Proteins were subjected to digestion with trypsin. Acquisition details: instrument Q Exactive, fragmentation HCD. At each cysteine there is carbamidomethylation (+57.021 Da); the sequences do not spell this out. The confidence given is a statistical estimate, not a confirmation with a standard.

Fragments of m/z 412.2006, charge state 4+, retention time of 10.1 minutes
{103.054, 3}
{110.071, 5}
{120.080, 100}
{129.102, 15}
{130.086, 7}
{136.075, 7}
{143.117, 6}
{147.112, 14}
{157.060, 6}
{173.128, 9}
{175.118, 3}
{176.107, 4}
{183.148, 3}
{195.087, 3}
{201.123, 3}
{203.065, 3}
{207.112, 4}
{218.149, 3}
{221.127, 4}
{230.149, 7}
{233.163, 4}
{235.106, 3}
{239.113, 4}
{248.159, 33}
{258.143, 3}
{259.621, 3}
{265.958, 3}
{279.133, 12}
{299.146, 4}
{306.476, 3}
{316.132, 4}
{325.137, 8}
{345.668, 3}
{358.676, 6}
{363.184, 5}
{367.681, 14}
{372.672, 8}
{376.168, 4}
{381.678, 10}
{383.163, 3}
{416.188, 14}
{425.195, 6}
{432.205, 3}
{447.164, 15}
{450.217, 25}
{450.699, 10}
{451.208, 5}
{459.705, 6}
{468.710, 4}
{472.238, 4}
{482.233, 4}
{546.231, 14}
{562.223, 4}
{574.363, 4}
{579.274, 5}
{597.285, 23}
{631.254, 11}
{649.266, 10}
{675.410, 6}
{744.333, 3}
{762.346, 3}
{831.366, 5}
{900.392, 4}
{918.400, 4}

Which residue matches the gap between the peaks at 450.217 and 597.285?
The residue mass of phenylalanine (F) is 147.068, which matches the gap of 147.068.

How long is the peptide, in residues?
The peptide is 15 residues long.

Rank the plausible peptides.
THHGESISSLFSDTK
Probability correct: 99%

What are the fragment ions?
120.080 = immonium F; 248.159 = y2; 450.217 = y4; 597.285 = y5; 129.102 = y1-H2O; 416.188 = b8-H2O 2+; 147.112 = y1; 631.254 = b6-H2O; 381.678 = b7 2+; 649.266 = b6; 173.128 = int(SI-CO); 372.672 = b7-H2O 2+; 325.137 = b6 2+; 230.149 = y2-H2O; 130.086 = y1-NH3; 459.705 = b9-H2O 2+; 425.195 = b8 2+; 831.366 = b8-H2O; 363.184 = y3; 579.274 = y5-H2O; 110.071 = immonium H; 918.400 = b9-H2O; 239.113 = b2; 468.710 = b9 2+; 316.132 = b6-H2O 2+; 376.168 = b3; 207.112 = int(FS-CO); 299.146 = y5 2+; 235.106 = int(FS); 744.333 = b7-H2O; 432.205 = y4-H2O; 201.123 = int(SI); 203.065 = int(SD); 762.346 = b7; 195.087 = int(HG)

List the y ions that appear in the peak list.
y1, y2, y3, y4 and y5.

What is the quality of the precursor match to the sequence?
Expected m/z 412.2009; deviation -0.6 ppm.

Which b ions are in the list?
b2, b3, b6, b7, b8 and b9.

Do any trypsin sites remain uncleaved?
No missed cleavages.